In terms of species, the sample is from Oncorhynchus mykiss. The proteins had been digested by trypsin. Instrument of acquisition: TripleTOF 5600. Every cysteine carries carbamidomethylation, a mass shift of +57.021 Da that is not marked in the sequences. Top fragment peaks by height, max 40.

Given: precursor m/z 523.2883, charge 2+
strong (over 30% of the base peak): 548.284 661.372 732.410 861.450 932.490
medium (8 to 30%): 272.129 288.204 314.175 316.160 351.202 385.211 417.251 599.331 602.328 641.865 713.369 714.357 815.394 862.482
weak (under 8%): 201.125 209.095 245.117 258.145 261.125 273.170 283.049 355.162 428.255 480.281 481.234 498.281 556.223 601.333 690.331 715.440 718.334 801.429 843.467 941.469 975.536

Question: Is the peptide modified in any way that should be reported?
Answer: No modifications to list.

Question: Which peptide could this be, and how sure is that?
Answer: LAEALMELR
Confidence in the match: 99%

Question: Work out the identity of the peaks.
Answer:
288.20  y2
314.18  b3
385.21  b4
417.25  y3
480.28  b5-H2O
548.28  y4
661.37  y5
732.41  y6
861.45  y7
932.49  y8